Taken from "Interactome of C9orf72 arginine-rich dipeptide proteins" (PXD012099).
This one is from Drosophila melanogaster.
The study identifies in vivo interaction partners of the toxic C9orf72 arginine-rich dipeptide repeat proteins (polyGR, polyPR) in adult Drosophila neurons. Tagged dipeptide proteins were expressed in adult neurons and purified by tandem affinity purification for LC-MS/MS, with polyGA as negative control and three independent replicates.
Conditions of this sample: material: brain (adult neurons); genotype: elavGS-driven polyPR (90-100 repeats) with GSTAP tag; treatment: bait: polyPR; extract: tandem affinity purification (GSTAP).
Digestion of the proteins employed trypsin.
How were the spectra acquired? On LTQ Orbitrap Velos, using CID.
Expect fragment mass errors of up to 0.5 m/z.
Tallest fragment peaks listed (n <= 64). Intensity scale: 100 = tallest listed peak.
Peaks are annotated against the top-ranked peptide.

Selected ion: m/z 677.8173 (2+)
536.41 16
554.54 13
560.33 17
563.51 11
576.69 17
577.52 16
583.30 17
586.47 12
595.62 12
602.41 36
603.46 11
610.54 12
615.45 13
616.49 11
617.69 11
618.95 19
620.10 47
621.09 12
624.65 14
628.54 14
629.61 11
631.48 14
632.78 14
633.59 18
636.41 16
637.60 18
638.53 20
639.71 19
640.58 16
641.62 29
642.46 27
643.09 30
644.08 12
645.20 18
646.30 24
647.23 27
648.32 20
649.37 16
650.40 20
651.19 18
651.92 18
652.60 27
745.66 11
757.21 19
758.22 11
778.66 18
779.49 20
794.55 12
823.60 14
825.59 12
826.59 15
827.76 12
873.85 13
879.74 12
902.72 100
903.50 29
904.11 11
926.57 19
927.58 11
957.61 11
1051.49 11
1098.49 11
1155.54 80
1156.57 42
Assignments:
536.41,y4
779.49,y6 +NE
926.57,y7 +F
1098.49,y8 +D(+57.02)
1155.54,y9 +G
927.58,y7 M+1
1156.57,y9 M+1
Candidate peptides:
#1 AQGD(+57.02)FNEFIEK (very likely, 85%)
Elemental formula: C60H87N15O21; Theoretical neutral mass: 1353.6201 Da; Precursor mass error: -0.0 ppm; From protein: Neuropeptide-like 2 (Nplp2, Q9VU58); Location: 37-47; Organism: Drosophila melanogaster